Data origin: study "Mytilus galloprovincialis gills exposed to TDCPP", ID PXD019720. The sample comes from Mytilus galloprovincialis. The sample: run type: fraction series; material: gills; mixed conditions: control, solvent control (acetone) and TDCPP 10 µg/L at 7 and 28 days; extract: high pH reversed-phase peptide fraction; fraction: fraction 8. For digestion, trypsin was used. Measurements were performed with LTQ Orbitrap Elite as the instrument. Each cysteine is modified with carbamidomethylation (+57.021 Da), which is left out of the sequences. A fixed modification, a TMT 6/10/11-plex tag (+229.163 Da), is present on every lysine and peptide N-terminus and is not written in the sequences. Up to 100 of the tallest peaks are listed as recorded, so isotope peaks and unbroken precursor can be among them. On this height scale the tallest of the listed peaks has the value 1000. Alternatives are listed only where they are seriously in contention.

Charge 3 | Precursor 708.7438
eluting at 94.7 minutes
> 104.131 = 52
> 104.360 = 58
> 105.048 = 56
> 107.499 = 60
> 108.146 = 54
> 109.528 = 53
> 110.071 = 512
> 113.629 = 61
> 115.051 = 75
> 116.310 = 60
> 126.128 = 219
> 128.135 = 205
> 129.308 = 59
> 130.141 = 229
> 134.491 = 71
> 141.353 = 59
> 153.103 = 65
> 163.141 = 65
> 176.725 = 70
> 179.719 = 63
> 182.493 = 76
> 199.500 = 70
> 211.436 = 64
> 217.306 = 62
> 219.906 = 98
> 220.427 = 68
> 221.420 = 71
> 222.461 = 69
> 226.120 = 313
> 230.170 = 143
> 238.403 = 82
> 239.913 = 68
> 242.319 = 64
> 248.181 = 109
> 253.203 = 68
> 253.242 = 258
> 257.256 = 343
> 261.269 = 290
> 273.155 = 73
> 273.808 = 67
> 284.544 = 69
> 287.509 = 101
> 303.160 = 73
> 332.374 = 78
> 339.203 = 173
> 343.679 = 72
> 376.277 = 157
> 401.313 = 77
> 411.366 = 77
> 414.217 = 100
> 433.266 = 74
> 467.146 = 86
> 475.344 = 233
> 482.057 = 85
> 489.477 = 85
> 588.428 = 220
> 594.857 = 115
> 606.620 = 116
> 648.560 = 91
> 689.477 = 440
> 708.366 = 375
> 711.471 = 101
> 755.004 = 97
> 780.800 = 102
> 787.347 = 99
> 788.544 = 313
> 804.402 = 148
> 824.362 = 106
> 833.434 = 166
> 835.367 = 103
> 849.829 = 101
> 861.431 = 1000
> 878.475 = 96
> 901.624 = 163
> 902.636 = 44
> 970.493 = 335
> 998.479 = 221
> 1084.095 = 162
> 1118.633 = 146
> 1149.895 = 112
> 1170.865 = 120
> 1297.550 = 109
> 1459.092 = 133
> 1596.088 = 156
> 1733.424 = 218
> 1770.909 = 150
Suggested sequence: AGGGSSGTGHPQIVTLVK
Probability: 0.99
Mods: only the fixed ones | Chemical formula: C87[13C]8H160N24[15N]2O28 | Error: -0.4 ppm | Cleavages seen: 9 of 17 | Source protein: Host cell factor (MGAL_10B074220, A0A8B6BJ44) | Protein positions: 217-234 | Taxon: Mytilus galloprovincialis | Precursor neutral mass: 2123.210 Da | Order not fixed by the main ion series: A1-T8, P11-Q12
Fragment annotation:
imm. H	110.071
reporter	126.128
reporter	128.135
reporter	130.141
whole tag	230.170
internal PQI	339.203
y1	376.277
y2	475.344
y3	588.428
y4	689.477
y5	788.544
b8	804.402
a9	833.434
b9	861.431
y6	901.624
a10	970.493
b10	998.479